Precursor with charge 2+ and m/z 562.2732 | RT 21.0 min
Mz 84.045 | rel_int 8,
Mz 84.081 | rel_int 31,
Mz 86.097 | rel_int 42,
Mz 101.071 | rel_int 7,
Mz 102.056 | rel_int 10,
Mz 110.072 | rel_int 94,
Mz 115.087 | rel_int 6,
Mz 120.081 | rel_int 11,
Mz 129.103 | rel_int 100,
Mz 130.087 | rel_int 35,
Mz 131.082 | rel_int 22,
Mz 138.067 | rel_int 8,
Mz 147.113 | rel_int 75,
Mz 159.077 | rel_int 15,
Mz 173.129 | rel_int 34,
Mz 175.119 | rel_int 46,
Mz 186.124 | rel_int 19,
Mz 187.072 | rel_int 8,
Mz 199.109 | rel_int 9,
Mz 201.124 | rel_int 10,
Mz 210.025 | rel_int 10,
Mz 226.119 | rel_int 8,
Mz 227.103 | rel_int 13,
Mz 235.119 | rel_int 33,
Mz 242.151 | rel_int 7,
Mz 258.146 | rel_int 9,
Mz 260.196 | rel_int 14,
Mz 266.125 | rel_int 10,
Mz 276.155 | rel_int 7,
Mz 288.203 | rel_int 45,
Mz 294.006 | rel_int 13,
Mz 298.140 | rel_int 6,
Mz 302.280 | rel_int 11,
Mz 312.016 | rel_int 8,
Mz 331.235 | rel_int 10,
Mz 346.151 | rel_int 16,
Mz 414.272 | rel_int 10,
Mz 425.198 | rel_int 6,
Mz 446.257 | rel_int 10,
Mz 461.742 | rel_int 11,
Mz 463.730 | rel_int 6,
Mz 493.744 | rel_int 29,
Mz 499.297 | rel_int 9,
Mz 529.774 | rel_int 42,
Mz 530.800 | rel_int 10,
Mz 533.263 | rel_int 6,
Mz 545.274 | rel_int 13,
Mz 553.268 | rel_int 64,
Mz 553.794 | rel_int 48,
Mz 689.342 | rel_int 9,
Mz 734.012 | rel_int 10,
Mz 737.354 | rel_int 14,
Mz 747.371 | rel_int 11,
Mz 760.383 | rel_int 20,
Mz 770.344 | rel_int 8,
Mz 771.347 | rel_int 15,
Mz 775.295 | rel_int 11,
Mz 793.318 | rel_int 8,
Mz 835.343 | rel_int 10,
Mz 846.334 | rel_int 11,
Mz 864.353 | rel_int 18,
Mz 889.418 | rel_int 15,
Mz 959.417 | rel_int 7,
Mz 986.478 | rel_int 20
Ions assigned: 147.113 y1 +K; 260.196 y2 +I; 331.235 y3 +A; 446.257 y4 +D; 689.342 y7 +AGD; 760.383 y8 +A; 889.418 y9 +E; 986.478 y10 +P; 493.744 y10^2; 235.119 b2 +HP; 793.318 b8; 864.353 b9 +A; 129.103 y1-H2O; 130.087 y1-NH3; 346.151 b3-H2O; 775.295 b8-H2O; 846.334 b9-H2O; 959.417 b10-H2O; 553.268 precursor-H2O^2; 159.077 int. DA-CO; 187.072 int. DA; 199.109 int. PE-CO; 227.103 int. PE; 298.140 int. PEA; 84.045 E-H2O immonium; 84.081 K-NH3 immonium; 86.097 L/I immonium; 102.056 E immonium; 110.072 H immonium
Putative peptide: HPEAAGDDAIK - very strong
Mods: none
Molecular formula: C47H74N14O18
Bond coverage: 8 of 10
Protein: MYND-type domain-containing protein (Esi_0611_0005, D7G522)
Residues: 40-50
Protein's organism: Ectocarpus siliculosus

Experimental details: Organism(s): Ectocarpus siliculosus. Recorded for this sample: strain: Ec32; material: histones from isolated nuclei; extract: acid-extracted histones, SDS-PAGE gel band, protease digest. Enzyme: trypsin. Measured on Q Exactive HF-X (HCD).